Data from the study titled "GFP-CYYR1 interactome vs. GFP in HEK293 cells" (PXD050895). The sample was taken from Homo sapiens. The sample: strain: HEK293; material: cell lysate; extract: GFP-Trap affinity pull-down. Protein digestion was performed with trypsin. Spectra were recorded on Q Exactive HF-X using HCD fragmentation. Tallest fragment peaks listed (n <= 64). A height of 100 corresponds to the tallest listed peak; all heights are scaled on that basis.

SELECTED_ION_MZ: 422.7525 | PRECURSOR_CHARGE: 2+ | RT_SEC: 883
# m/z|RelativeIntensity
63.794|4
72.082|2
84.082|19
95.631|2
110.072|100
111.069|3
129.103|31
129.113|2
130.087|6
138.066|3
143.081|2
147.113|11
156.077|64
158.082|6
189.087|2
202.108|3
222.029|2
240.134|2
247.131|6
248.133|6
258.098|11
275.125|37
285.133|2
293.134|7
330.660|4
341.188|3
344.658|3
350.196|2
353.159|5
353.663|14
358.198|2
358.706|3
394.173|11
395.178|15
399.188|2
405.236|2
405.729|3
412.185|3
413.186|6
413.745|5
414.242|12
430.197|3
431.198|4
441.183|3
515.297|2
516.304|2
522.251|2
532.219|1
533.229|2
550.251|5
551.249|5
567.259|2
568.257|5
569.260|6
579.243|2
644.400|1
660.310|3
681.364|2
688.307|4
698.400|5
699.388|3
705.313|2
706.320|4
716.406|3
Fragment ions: 147.113 y_1 +K, 716.406 y_6, 358.706 y_6²⁺, 698.400 b_6, 129.103 y_1-H2O, 130.087 y_1-NH3, 699.388 y_6-NH3, 350.196 y_6-NH3²⁺, 681.364 b_6-NH3, 341.188 b_6-NH3²⁺, 413.745 parent-H2O²⁺, 414.242 parent-NH3²⁺, 72.082 Imm-V, 84.082 Imm-K-NH3, 129.113 Imm-R
Best match: KDRVAQK
P(correct): 70%